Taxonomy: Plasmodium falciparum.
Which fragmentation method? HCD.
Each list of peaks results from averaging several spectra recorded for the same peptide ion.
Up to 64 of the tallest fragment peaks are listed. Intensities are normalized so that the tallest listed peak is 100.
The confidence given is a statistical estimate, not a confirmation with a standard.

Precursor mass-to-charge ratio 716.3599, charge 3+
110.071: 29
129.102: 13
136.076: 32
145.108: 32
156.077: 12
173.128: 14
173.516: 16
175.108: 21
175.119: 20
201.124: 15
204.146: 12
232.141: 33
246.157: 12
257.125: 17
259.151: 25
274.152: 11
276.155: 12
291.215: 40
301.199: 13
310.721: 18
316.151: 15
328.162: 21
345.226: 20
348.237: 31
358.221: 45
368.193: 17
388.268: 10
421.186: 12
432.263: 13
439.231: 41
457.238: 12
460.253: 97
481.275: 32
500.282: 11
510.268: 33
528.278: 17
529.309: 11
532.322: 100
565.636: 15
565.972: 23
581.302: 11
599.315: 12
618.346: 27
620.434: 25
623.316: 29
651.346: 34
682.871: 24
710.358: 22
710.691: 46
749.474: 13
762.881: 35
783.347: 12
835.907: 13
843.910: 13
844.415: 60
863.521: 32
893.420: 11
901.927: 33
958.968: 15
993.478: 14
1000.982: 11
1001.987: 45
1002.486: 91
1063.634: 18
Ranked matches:
1) [iTRAQ4plex]-SIDYC[Carbamidomethyl]EGDSLNEK[iTRAQ4plex]GK[iTRAQ4plex], probability 0.99
PTMs: an iTRAQ 4-plex tag on the N-terminus, carbamidomethylation on C5, an iTRAQ 4-plex tag on K13 and an iTRAQ 4-plex tag on K15
Formula: C82[13C]9H147N22[15N]3O32S
Calculated mass: 2146.0578 Da
Intensity explained: 54%
Protein match: Inositol-3-phosphate synthase 1 (INO1, Q8I3Y8)
Taxon: Plasmodium falciparum
Identified fragments:
y7++ 532.322
b3+ 460.253
y12++ 844.415
precursor-NH3+++ 710.691
y1+ 291.215
y11++ 762.881
b1+ 232.141
y13++ 901.927
imm. Y 136.076
y5+ 863.521
cleaved tag 145.108
y2+ 348.237
b4+ 623.316
y9++ 618.346
y3+ 620.434
y10++ 682.871
precursor-H2O+++ 710.358
b2+ 345.226
y7+ 1063.634
y3++ 310.721
internal SL 201.124
internal DSL 316.151
internal SL-CO 173.128
y4+ 749.474
y5++ 432.263
y12-NH3++ 835.907
b5+ 783.347
a1+ 204.146
y13-NH3++ 893.420